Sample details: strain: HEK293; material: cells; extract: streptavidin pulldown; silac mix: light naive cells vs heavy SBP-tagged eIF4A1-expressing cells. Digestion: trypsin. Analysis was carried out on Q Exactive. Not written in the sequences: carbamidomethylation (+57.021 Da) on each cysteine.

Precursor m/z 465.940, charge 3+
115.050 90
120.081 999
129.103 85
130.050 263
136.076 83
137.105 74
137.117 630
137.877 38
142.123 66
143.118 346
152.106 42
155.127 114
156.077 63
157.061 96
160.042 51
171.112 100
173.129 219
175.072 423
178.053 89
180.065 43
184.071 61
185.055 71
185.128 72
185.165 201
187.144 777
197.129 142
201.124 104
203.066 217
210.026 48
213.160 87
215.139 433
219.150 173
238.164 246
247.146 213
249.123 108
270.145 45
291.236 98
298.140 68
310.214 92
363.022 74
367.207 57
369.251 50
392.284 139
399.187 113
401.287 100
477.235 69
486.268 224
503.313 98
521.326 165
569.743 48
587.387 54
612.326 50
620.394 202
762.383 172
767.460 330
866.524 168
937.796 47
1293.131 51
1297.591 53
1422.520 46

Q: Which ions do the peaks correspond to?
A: 155.127: y1 +K[Label:13C(6)15N(2)], 291.236: y2 +K[Label:13C(6)15N(2)], 392.284: y3 +T, 521.326: y4 +E, 620.394: y5 +V, 767.460: y6 +F, 866.524: y7 +V, 203.066: b2 +DS, 137.117: y1-H2O, 503.313: y4-H2O, 185.055: b2-H2O, 298.140: b3-H2O, 399.187: b4-H2O, 175.072: a2, 367.207: internal-ETK[Label:13C(6)15N(2)], 477.235: internal-FVET, 120.081: immonium F

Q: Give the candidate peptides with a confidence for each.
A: DSLTLVFVETK[Label:13C(6)15N(2)]K[Label:13C(6)15N(2)]
Reliability: 0.99

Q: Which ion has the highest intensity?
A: The m/z 120.081 peak is immonium F, meaning the immonium ion of phenylalanine.

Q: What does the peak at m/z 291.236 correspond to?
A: Identity of m/z 291.236: y2 - the last 2 residues (KK), charge 1+.

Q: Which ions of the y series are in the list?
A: y1, y2, y3, y4, y5, y6 and y7.